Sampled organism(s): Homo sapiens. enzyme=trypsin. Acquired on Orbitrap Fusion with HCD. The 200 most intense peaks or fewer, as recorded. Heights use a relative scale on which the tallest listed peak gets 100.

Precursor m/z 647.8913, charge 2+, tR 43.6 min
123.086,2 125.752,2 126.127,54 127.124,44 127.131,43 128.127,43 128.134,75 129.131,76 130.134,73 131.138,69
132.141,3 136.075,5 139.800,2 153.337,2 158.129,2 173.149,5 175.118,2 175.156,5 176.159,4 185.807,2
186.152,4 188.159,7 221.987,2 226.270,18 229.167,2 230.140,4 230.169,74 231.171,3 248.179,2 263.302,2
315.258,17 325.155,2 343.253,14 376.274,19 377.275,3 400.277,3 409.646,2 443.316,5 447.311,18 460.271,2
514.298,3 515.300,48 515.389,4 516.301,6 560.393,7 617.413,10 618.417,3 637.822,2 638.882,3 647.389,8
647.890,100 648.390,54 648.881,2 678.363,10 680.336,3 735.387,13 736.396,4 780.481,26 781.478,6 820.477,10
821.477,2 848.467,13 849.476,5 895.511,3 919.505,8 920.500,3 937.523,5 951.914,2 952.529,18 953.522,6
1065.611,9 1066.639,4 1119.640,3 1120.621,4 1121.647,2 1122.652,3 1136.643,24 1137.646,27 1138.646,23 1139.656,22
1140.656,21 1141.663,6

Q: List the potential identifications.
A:
- (tmt)-LGDYGLAK(tmt) (prob. 0.99)

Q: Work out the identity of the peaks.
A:
376.274	y1
447.311	y2
560.393	y3
617.413	y4
780.481	y5
895.511	y6
952.529	y7
343.253	b1
400.277	b2
515.300	b3
678.363	b4
735.387	b5
848.467	b6
919.505	b7
315.258	a1
820.477	a6
638.882	prec-18^2
647.890	prec^2
136.075	imm(Y)
230.169	cleaved tag
126.127	reporter
127.124	reporter
127.131	reporter
128.127	reporter
128.134	reporter
129.131	reporter
130.134	reporter
131.138	reporter
132.141	reporter 13C
231.171	cleaved tag 13C
377.275	y1 13C
516.301	b3 13C
618.417	y4 13C
648.390	prec^2 13C
736.396	b5 13C
781.478	y5 13C
821.477	a6 13C
849.476	b6 13C

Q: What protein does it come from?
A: Serine/threonine-protein kinase Nek9 (NEK9, Q8TD19), residues 192 to 199.

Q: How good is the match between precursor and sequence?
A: Against the calculated m/z of 647.8922, the error is -1.4 ppm.

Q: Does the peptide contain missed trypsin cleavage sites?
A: No, none.